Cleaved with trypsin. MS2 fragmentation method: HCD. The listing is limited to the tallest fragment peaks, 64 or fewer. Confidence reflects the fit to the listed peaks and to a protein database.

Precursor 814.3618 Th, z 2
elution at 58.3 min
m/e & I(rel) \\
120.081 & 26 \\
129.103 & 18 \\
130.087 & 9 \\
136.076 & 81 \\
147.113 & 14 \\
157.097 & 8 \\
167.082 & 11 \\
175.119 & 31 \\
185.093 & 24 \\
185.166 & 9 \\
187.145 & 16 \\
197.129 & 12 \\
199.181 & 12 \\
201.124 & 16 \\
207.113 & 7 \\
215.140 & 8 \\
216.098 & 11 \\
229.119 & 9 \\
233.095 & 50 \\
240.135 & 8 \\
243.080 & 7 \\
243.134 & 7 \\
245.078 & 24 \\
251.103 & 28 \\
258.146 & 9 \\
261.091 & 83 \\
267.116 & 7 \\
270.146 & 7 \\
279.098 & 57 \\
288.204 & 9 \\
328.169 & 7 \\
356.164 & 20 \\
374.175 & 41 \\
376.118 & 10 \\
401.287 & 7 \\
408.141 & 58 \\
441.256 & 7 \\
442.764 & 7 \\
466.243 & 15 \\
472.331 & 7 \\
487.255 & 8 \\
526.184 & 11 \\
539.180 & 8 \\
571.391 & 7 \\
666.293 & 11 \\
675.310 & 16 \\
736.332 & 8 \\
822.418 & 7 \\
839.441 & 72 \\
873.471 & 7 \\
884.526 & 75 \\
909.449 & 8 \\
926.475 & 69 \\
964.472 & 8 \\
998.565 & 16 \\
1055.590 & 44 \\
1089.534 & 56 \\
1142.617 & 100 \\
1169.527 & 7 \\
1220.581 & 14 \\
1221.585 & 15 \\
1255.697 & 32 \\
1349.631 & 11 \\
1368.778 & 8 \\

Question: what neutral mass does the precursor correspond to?
1626.709 Da, obtained as 2 × (m/z − 1.00728).

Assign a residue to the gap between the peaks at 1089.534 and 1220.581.
The observed gap, 131.047, agrees with the residue mass of methionine (M), 131.040.

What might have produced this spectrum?
YDEMYSPYLGSFR
Chance of being right: 0.99
Other possibilities: none

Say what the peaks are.
y1: 175.119
y4: 466.243
y7: 839.441
y8: 926.475
y9: 1089.534
y10: 1220.581
y11: 1349.631
y11^2: 675.310
b2: 279.098
b3: 408.141
b4: 539.180
y7-NH3: 822.418
y8-NH3: 909.449
b2-H2O: 261.091
a2: 251.103
internal SP-CO: 157.097
internal SP-H2O: 167.082
internal SP: 185.093
internal LGS-H2O: 240.135
internal DE: 245.078
internal LGS: 258.146
internal DEM: 376.118
Imm-F: 120.081
Imm-Y: 136.076
y10 13C: 1221.585
Looks chimeric with: EMLISGNPSEVALLR, charge 2, m/z 814.94; its peaks: y2 288.204, b3 374.175, y3 401.287, y5 571.391, y8 884.526, y9 998.565, y10 1055.590, y11 1142.617, y12 1255.697, y13 1368.778